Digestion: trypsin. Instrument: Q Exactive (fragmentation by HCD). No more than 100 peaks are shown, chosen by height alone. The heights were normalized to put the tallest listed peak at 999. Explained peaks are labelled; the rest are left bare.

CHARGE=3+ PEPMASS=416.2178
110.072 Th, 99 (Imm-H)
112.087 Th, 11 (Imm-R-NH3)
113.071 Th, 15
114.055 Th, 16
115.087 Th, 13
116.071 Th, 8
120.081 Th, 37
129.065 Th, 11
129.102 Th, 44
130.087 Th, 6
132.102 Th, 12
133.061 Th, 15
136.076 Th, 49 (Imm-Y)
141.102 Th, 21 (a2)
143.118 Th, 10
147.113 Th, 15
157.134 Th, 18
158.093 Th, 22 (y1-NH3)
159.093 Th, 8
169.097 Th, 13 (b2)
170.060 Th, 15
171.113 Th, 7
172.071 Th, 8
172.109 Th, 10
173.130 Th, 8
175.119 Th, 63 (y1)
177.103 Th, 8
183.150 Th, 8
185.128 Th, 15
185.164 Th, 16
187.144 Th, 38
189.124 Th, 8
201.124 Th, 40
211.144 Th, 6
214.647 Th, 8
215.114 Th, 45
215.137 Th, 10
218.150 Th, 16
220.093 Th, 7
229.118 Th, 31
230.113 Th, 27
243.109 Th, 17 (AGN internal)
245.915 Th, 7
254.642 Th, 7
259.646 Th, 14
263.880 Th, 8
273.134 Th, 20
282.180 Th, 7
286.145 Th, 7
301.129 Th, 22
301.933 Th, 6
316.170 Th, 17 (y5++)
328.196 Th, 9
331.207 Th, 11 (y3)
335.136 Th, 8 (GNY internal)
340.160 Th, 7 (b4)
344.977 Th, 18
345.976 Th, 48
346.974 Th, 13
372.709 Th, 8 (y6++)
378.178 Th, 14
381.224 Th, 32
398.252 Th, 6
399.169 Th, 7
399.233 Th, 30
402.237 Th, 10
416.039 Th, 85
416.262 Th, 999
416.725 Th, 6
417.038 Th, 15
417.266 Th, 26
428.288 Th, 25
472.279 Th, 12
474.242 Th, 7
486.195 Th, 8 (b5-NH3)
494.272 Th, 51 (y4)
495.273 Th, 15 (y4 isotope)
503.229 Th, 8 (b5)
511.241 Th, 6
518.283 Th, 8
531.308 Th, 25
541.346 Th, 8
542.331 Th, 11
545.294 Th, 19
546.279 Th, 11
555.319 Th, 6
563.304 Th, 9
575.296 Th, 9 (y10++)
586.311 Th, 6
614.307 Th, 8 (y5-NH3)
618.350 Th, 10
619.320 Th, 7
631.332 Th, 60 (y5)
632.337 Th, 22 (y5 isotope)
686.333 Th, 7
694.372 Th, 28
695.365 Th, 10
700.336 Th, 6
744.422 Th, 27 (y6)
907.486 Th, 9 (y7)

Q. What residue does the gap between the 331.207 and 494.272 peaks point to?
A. Taking the difference yields 163.065, in agreement with tyrosine (Y), residue mass 163.063.

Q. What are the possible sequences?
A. PAGNYIHYGVR
Probability: 0.99